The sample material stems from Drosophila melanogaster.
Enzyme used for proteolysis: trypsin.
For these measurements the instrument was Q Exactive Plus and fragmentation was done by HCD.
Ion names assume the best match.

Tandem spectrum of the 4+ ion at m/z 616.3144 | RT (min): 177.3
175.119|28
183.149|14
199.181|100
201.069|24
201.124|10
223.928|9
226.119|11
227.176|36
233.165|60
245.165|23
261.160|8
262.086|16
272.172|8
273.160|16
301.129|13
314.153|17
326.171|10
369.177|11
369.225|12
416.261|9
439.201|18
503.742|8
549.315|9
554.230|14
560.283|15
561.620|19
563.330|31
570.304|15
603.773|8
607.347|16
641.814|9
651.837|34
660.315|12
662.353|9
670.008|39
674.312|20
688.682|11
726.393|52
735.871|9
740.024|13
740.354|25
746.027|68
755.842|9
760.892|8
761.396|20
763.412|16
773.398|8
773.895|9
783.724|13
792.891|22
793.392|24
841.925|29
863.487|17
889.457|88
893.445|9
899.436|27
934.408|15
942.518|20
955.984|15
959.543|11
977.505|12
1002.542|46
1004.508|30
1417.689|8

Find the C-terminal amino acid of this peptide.
Arginine (R).

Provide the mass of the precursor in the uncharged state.
It comes to 2461.228 Da, via (m/z − 1.00728) × 4.

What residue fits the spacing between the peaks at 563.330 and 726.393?
The spacing comes out at 163.063. That corresponds to tyrosine (Y), residue mass 163.063.

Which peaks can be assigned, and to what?
175.119 -> y1 +R | 416.261 -> y3 +IQ | 563.330 -> y4 +F | 726.393 -> y5 +Y | 889.457 -> y6 +Y | 1002.542 -> y7 +L | 570.304 -> y8^2+ +H | 651.837 -> y9^2+ +Y | 1417.689 -> y10 +D | 773.398 -> y11^2+ +K | 841.925 -> y12^2+ +H | 561.620 -> y12^3+ | 899.436 -> y13^2+ +D | 955.984 -> y14^2+ +I | 1004.508 -> y15^2+ +P | 670.008 -> y15^3+ | 746.027 -> y16^3+ +C[+125.0477] | 783.724 -> y17^3+ +L | 227.176 -> b2 +LL | 199.181 -> a2 | 233.165 -> FI-CO internal | 261.160 -> FI internal | 301.129 -> YH internal | 326.171 -> PID internal | 439.201 -> LC[+125.0477]P internal | 554.230 -> C[+125.0477]PID internal | 773.895 -> y11^2+ 13C

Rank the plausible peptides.
1) LLC[+125.0477]PIDHKDYHLYYFIQR (confident)

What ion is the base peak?
The signal at m/z 199.181 is annotated a2: the first 2 residues (LL), charge 1+, minus CO.

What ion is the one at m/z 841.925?
The m/z 841.925 peak is y12^2+, meaning the last 12 residues (HKDYHLYYFIQR), charge 2+.

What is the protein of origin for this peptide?
ATP-dependent RNA helicase (cg9143, Q6NQY9), residues 526 to 543.